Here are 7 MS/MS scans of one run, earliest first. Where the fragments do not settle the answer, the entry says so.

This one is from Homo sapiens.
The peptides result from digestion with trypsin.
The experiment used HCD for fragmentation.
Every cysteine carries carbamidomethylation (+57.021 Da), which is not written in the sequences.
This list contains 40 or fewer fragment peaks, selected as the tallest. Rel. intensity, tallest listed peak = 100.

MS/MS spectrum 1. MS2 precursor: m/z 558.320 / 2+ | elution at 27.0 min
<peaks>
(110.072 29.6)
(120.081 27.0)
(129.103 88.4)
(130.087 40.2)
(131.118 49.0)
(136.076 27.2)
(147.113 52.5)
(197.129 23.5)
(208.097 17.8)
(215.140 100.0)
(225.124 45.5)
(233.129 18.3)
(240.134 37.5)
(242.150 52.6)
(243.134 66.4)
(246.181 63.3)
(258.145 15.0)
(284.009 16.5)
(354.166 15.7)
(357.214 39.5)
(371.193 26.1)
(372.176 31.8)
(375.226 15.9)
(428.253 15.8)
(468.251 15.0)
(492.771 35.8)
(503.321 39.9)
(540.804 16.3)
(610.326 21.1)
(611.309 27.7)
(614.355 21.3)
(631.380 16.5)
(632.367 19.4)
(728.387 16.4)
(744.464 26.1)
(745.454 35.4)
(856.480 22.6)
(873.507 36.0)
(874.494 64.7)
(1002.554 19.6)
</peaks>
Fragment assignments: 147.113: y1, 246.181: y2, 375.226: y3, 503.321: y4, 632.367: y5, 745.454: y6, 874.494: y7, 1002.554: y8, 242.150: b2, 371.193: b3, 129.103: y1-H2O, 130.087: y1-NH3, 357.214: y3-H2O, 614.355: y5-H2O, 856.480: y7-H2O, 492.771: y8-H2O^2, 225.124: b2-NH3, 354.166: b3-NH3, 215.140: int. EI-CO, 243.134: int. EI, 258.145: int. Q[Deamidated]K, 372.176: int. EIQ[Deamidated]
Candidate peptides: {"LQEIQ[Deamidated]KEVK": "95%", "LQ[Deamidated]EIQKEVK": "5%"}

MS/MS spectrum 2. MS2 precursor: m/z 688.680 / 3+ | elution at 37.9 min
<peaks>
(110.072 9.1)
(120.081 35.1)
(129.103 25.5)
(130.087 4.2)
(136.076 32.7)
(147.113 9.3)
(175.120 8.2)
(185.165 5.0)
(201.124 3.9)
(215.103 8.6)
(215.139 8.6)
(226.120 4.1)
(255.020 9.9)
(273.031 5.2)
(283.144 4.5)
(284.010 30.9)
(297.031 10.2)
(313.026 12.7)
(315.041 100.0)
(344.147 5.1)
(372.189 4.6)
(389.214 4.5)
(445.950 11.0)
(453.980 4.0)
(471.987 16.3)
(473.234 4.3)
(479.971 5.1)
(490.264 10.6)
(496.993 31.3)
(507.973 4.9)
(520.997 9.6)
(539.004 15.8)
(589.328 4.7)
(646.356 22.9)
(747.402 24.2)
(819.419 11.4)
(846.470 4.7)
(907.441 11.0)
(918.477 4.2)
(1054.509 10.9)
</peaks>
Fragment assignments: 147.113: y1, 389.214: y3, 490.264: y4, 589.328: y5, 646.356: y6, 747.402: y7, 846.470: y8, 907.441: b10, 1054.509: b11, 129.103: y1-H2O, 130.087: y1-NH3, 372.189: y3-NH3, 473.234: y4-NH3, 110.072: immonium H, 120.081: immonium F, 136.076: immonium Y
Candidate peptides: {"GQQHASVGAAFYVTGVTNQK via the M+1 peak": "90%"}

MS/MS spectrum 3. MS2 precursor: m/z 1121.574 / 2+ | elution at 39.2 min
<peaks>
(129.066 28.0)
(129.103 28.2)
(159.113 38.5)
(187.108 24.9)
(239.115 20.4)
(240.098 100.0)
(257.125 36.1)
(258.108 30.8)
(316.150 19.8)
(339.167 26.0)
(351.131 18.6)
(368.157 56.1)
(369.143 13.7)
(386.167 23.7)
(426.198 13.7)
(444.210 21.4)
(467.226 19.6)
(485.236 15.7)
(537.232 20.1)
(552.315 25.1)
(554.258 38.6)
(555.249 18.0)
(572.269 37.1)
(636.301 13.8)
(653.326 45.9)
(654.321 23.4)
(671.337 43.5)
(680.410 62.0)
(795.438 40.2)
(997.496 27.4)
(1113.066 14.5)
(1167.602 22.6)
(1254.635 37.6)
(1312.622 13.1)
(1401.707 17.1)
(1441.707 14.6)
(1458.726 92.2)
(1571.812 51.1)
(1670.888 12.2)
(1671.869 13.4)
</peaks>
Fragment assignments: 552.315: y4, 680.410: y5, 795.438: y6, 997.496: y8, 1167.602: y10, 1254.635: y11, 1401.707: y12, 1458.726: y13, 1571.812: y14, 1670.888: y15, 187.108: b2, 316.150: b3, 444.210: b4, 572.269: b5, 671.337: b6, 129.103: y1-H2O, 1441.707: y13-NH3, 426.198: b4-H2O, 554.258: b5-H2O, 653.326: b6-H2O, 159.113: a2, 1113.066: parent-NH3^2, 240.098: int. EQ-H2O, 257.125: int. QQ, 258.108: int. EQ, 368.157: int. EQQ-H2O, 386.167: int. EQQ, 485.236: int. VEQQ
Candidate peptides: {"SVEQQVIGFSGLSDDKNYKK": "99%"}

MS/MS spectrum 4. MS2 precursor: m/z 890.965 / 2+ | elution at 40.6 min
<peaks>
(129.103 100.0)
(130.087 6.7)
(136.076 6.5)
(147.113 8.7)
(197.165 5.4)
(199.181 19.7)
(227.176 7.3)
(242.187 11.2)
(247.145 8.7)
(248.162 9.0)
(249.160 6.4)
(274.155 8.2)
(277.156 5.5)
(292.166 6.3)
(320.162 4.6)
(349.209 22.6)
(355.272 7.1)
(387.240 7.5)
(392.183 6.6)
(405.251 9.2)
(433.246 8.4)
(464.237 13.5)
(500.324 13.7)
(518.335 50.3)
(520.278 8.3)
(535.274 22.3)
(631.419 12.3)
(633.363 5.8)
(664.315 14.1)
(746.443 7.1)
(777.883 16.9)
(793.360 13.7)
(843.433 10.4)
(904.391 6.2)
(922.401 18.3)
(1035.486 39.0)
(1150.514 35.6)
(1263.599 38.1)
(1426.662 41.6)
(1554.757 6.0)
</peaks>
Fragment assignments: 147.113: y1, 248.162: y2, 349.209: y3, 464.237: y4, 535.274: y5, 664.315: y6, 793.360: y7, 922.401: y8, 1035.486: y9, 1150.514: y10, 1263.599: y11, 1426.662: y12, 1554.757: y13, 777.883: y13^2, 227.176: b2, 355.272: b3, 518.335: b4, 631.419: b5, 746.443: b6, 129.103: y1-H2O, 130.087: y1-NH3, 904.391: y8-H2O, 500.324: b4-H2O, 199.181: a2, 242.187: int. LK, 249.160: int. YL-CO, 277.156: int. YL, 292.166: int. KY, 392.183: int. YLD, 405.251: int. LKY, 520.278: int. KYLD, 136.076: immonium Y
Candidate peptides: {"LLKYLDLEEEADTTK": "99%"}

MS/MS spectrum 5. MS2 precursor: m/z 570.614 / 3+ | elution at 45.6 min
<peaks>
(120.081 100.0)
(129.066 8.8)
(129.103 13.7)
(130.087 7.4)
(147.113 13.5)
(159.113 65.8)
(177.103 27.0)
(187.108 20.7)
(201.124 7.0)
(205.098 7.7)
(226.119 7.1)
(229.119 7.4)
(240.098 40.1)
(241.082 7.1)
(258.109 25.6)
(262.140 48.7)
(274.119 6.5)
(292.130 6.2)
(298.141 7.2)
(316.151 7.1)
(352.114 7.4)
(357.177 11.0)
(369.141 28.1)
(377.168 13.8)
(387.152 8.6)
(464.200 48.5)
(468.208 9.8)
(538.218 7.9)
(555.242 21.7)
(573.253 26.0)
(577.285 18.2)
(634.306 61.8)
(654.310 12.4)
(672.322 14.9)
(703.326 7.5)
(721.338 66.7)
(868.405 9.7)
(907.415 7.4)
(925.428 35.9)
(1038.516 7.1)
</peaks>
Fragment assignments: 147.113: y1, 262.140: y2, 377.168: y3, 464.200: y4, 577.285: y5, 634.306: y6, 721.338: y7, 868.405: y8, 925.428: y9, 1038.516: y10, 187.108: b2, 316.151: b3, 573.253: b5, 672.322: b6, 129.103: y1-H2O, 130.087: y1-NH3, 703.326: y7-H2O, 907.415: y9-H2O, 298.141: b3-H2O, 555.242: b5-H2O, 654.310: b6-H2O, 159.113: a2, 177.103: int. GF-CO, 201.124: int. LS, 205.098: int. GF, 229.119: int. VE, 240.098: int. EQ-H2O, 258.109: int. EQ, 274.119: int. GFS-H2O, 292.130: int. GFS, 357.177: int. VEQ, 369.141: int. EQQ[Deamidated]-H2O, 387.152: int. EQQ[Deamidated], 120.081: immonium F
Candidate peptides: {"SVEQQ[Deamidated]VIGFSGLSDDK": "60%", "SVEQ[Deamidated]QVIGFSGLSDDK": "35%"}

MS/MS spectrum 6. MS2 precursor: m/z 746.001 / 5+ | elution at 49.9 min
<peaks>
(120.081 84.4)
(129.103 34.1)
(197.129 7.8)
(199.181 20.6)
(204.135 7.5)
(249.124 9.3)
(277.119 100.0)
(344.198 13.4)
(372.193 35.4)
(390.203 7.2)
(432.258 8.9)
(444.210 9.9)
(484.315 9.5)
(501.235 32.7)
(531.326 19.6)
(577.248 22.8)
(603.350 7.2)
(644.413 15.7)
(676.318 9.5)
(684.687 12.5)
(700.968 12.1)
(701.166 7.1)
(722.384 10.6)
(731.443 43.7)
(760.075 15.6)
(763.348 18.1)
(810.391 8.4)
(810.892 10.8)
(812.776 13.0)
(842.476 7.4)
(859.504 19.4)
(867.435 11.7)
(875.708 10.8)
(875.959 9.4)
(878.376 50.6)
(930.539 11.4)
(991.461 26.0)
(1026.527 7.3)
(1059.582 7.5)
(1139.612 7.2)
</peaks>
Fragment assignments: 432.258: y3, 531.326: y4, 644.413: y5, 731.443: y6, 859.504: y7, 930.539: y8, 1059.582: y9, 812.776: y20^3, 484.315: b4, 1139.612: b19^2, 760.075: b19^3, 129.103: y1-H2O, 842.476: y7-NH3, 199.181: a2, 372.193: int. IFE-H2O, 390.203: int. IFE, 120.081: immonium F
Candidate peptides: {"LLKELEQNANHPHRIEIQNIFEEAQSLVREK": "90%"}

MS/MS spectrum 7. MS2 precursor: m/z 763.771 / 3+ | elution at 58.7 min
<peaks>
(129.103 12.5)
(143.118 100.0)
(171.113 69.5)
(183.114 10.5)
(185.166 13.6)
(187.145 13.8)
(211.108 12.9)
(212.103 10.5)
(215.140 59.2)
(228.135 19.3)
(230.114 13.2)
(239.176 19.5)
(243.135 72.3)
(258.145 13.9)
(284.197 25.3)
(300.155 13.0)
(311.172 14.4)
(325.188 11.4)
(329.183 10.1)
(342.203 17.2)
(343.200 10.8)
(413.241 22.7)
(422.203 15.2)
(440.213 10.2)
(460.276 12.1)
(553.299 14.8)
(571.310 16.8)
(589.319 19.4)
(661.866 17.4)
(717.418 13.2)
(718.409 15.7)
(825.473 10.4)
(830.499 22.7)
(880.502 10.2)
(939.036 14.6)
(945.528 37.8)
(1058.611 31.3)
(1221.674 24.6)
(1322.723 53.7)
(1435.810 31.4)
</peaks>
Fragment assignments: 460.276: y4, 589.319: y5, 717.418: y6, 830.499: y7, 945.528: y8, 1058.611: y9, 1221.674: y10, 1322.723: y11, 661.866: y11^2, 1435.810: y12, 718.409: y12^2, 825.473: y14^2, 939.036: y16^2, 171.113: b2, 284.197: b3, 413.241: b4, 129.103: y1-H2O, 258.145: y2-H2O, 571.310: y5-H2O, 880.502: y15-H2O^2, 143.118: a2, 187.145: int. TL-CO, 212.103: int. QT-H2O, 215.140: int. TL, 228.135: int. VQ, 230.114: int. QT, 243.135: int. IE, 311.172: int. VQT-H2O, 325.188: int. QTL-H2O, 329.183: int. VQT, 342.203: int. VIE, 343.200: int. QTL
Candidate peptides: {"AVIEVQTLITYIDLKEALEK": "99%"}